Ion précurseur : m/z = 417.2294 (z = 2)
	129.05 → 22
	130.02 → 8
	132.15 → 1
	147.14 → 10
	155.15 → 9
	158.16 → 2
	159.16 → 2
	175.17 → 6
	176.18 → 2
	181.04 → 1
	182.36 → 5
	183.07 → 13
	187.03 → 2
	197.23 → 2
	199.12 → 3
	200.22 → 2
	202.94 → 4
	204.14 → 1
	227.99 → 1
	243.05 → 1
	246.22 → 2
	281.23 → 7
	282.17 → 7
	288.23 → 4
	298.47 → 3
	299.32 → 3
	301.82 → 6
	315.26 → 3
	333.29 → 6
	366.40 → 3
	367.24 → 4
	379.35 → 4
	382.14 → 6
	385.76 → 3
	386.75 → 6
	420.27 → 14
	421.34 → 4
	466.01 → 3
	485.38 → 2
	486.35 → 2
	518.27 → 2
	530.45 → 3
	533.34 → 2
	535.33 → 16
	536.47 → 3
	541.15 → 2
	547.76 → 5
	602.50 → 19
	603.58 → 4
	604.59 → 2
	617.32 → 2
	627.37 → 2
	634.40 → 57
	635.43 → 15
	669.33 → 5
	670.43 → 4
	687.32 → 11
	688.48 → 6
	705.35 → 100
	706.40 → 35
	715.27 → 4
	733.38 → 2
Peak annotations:
ion	m/z
y6	705.35
y5	634.40
y6 isotope	706.40
y1-H2O	129.05
y4	535.33
y5 isotope	635.43
y3	420.27
b2-NH3	183.07
b6	687.32
y1	147.14
b3-NH3	282.17
b3-H2O	281.23
b6 isotope	688.48
y2	333.29
b6-H2O	669.33
y3 isotope	421.34
y4 isotope	536.47
y2-H2O	315.26
y5-NH3	617.32
b2	200.22
Assignment: KAVDSWK 99%
Elemental formula: C38H60N10O11
Theoretical neutral mass: 832.4443 Da
Error: -0.1 ppm
Matched intensity: 69%
Bonds covered: 6 of 6
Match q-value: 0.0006
Source protein: Type II restriction enzyme BsuMI component YdiS (ydiS, O34885)
Residues: 233-239
Observed mass: 832.444 Da

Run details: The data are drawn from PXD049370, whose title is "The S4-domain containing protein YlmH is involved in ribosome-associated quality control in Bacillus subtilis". The sample originates from Bacillus subtilis subsp. subtilis str. 168. Experimental condition: strain: 168; material: cells; medium: LB; extract: anti-FLAG affinity pull-down, in-gel tryptic digest. Proteins were cut into peptides with trypsin. The spectra were recorded on Q Exactive Plus. Expect fragment mass errors of up to 0.5 m/z.